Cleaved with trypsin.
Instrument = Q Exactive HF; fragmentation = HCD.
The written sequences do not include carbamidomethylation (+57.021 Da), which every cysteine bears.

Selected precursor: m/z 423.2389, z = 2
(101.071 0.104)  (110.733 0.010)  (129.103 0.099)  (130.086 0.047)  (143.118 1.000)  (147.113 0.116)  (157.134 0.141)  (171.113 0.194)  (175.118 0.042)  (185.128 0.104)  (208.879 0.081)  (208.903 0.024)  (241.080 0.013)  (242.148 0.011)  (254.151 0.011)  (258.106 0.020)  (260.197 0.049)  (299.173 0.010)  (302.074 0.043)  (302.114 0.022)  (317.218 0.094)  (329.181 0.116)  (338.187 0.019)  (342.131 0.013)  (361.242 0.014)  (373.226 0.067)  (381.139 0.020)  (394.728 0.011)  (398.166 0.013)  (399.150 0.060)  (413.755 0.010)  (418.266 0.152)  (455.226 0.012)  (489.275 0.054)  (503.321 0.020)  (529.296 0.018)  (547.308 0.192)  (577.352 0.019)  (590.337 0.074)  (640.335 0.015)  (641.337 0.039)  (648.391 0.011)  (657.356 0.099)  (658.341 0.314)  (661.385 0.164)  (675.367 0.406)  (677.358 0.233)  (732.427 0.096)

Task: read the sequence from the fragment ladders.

Precursor record: m/z 423.2389 | charge 2+ | neutral mass 844.463 Da.

From a start of water plus a proton (19.018), the y ions read from the C-terminal end:
y1 147.113: +128.095 = K
y2 260.197: +113.084 = L/I
y3 317.218: +57.021 = G
y4 418.266: +101.048 = T
y5 547.308: +129.042 = E
y6 675.367: +128.059 = Q
How far from the last y ion to MH+? 170.10 = a gap consistent with A + V, or G + L/I

b fragments, read from the N-terminus, starting with one proton (1.007):
b2 171.113: +170.106 = a gap consistent with A + V, or G + L/I
b3 299.173: +128.060 = Q

Result: [170.106 Da]QETGLK, incomplete where a mass is shown. L is written for L/I.

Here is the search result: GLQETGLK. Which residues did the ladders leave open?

GL accounts for the 170.106 gap (calc. 170.106).
Calculated mass 844.465 Da; observed 844.463 Da.

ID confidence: 99%
Peaks accounted for: immonium Q at 101.071; y1-H2O+ at 129.103; y1-NH3+ at 130.086; a2+ at 143.118; y1+ at 147.113; b2+ at 171.113; internal-LQ at 242.148; internal-QE at 258.106; y2+ at 260.197; b3+ at 299.173; y3+ at 317.218; y6-H2O++ at 329.181; y6++ at 338.187; y7++ at 394.728; y4+ at 418.266; y5-H2O+ at 529.296; y5+ at 547.308; y6-H2O+ at 657.356; y6-NH3+ at 658.341; y6+ at 675.367
Probably mixed in: LAASAATIK (2+, m/z 423.26): b2+ at 185.128; y3+ at 361.242; y5+ at 503.321; y7+ at 661.385; y8+ at 732.427